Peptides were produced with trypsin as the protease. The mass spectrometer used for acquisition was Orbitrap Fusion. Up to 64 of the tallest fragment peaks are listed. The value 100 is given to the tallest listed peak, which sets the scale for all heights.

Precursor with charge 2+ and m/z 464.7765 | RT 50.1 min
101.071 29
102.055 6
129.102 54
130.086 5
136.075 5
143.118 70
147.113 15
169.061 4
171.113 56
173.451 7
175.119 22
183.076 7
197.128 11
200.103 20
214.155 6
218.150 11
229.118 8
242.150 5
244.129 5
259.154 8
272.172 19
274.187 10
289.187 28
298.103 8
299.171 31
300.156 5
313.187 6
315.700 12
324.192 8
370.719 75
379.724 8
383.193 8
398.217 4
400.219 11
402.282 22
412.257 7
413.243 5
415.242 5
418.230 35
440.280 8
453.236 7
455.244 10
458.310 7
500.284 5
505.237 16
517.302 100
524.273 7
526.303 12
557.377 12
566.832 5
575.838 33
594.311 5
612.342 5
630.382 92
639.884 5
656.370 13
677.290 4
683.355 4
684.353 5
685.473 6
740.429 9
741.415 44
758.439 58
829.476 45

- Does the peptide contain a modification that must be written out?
  No, none to report.

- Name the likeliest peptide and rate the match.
  VAQLVEAAK, high, 99%

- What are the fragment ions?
  Imm-Q: 101.07
Imm-E: 102.06
y1-H2O: 129.10
y1-NH3: 130.09
a2: 143.12
y1: 147.11
b2: 171.11
internal-AQ: 200.10
internal-QL-CO: 214.16
y2: 218.15
internal-VE: 229.12
internal-QL: 242.15
y5++: 259.15
y3: 289.19
b3: 299.17
internal-VEA: 300.16
internal-AQL: 313.19
y7-H2O++: 370.72
y7++: 379.72
y4-H2O: 400.22
b4: 412.26
y8++: 415.24
y4: 418.23
y5: 517.30
y6: 630.38
y7-H2O: 740.43
y7-NH3: 741.42
y7: 758.44
y8: 829.48

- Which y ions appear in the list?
  y1, y2, y3, y4, y5, y6, y7 and y8.